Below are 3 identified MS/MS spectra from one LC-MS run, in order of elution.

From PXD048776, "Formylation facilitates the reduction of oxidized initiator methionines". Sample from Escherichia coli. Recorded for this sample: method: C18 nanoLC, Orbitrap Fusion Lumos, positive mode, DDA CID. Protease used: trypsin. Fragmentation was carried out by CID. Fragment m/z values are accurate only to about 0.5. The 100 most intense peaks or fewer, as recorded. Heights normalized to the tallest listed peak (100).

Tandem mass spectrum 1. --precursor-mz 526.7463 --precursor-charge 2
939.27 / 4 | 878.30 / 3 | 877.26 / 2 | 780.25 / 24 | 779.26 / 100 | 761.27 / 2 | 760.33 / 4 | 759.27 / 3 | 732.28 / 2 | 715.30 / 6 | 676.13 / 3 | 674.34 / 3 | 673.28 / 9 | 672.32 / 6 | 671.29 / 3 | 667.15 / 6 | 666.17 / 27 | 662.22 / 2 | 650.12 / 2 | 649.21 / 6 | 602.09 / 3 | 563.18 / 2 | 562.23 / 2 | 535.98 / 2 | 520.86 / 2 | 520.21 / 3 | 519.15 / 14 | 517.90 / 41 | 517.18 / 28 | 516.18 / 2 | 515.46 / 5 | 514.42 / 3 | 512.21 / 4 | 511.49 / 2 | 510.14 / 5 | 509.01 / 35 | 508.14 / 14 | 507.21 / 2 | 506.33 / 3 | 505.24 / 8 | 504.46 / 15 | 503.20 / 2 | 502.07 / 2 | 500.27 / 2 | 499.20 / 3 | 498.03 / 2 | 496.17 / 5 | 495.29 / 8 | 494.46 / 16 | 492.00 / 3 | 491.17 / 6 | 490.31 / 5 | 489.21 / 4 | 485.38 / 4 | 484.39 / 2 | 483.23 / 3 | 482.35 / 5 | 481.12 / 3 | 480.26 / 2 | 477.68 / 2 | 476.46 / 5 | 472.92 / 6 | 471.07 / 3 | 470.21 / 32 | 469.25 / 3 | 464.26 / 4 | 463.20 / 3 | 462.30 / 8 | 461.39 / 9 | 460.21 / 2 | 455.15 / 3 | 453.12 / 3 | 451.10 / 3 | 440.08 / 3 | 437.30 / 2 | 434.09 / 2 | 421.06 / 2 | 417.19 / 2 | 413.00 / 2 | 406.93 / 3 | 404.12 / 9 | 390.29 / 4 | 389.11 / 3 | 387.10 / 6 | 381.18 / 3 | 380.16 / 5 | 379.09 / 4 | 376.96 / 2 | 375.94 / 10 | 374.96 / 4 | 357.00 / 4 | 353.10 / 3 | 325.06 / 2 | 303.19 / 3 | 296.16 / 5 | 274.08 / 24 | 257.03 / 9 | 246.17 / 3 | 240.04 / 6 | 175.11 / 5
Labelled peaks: y(6) (779.26); parent-H2O 2+ (517.90); y(7) 2+ (470.21); y(5) (666.17); b(2) (274.08); y(6) iso1 (780.25); y(4) (519.15); b(2)-NH3 (257.03); y(3) (404.12); y(5) iso1 (667.15); y(1) (175.11); y(7) (939.27); y(4) iso1 (520.21); b(7) (878.30); b(4)-H2O (516.18); b(6)-H2O (732.28)
Best candidate: LC[Carbamidomethyl]LM[Oxidation]DTQR
Confidence: secure

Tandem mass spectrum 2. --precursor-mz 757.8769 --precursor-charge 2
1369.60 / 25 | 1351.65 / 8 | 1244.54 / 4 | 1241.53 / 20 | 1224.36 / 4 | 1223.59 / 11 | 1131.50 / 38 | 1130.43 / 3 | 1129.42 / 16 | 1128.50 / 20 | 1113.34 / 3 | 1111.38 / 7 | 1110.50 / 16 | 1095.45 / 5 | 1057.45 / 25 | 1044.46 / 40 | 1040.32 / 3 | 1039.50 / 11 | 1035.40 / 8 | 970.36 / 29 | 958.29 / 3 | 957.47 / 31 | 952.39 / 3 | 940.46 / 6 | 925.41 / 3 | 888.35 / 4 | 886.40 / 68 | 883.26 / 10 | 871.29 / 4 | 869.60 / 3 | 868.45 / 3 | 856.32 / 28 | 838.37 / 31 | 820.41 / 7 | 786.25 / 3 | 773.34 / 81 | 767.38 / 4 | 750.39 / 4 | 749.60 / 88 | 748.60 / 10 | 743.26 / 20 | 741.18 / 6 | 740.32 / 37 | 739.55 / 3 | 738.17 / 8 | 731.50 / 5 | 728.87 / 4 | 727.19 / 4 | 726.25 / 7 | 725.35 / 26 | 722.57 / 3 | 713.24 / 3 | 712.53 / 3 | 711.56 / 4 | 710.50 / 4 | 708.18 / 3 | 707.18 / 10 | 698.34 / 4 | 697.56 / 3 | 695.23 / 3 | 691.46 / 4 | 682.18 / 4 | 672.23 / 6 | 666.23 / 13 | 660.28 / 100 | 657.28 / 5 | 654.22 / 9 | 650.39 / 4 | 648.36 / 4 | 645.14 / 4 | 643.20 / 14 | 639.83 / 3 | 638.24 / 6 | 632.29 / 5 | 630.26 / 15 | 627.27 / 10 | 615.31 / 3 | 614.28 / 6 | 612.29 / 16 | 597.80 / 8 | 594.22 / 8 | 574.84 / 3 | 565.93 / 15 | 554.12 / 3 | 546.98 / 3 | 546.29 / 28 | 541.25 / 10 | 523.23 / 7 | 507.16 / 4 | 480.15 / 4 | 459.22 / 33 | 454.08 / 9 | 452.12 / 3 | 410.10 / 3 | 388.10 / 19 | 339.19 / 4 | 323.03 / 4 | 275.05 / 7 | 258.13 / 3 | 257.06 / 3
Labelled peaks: b(7)-NH3 (743.26); y(6) (883.26); y(4) (627.27); b(11)-NH3 (1351.65); b(9) (1035.40); b(6)-H2O (614.28); b(6) (632.29); y(3) (480.15); b(8) (888.35)
Best candidate: NTAVFVQQFWM[Oxidation]K
Confidence: probable

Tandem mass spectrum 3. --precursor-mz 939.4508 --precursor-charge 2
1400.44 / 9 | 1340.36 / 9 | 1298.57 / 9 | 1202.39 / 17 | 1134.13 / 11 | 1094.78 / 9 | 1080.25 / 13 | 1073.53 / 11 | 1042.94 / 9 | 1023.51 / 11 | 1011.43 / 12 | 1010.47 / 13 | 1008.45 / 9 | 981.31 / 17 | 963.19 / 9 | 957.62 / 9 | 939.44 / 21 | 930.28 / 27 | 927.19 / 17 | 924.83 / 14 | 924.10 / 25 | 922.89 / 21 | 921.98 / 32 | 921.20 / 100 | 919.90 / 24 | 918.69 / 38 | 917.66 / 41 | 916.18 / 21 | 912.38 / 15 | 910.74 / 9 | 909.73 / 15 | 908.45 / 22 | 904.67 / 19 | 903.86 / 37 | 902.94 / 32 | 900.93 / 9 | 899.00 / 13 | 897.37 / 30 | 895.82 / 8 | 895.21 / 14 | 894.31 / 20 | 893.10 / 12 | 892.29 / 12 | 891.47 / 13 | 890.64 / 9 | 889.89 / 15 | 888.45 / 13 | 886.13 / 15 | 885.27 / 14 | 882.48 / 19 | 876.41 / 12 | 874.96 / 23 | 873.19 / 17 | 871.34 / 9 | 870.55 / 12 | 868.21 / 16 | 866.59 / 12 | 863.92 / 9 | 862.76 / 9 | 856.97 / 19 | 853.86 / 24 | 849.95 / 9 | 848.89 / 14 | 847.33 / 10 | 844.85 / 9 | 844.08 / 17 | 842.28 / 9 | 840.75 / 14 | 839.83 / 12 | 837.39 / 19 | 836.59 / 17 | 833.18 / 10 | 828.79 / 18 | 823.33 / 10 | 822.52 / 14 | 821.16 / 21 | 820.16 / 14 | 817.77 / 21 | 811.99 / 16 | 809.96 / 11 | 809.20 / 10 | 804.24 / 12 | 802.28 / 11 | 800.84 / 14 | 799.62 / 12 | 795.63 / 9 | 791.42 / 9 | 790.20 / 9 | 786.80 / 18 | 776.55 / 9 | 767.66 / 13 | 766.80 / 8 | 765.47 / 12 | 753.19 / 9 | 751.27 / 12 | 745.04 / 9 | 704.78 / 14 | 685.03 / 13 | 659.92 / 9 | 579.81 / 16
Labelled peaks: b(8) (837.39); b(12)-NH3 (1298.57)
Best candidate: [Gln->pyro-Glu]-QAQINGLEM[Oxidation]AFLSAEEK
Confidence: probable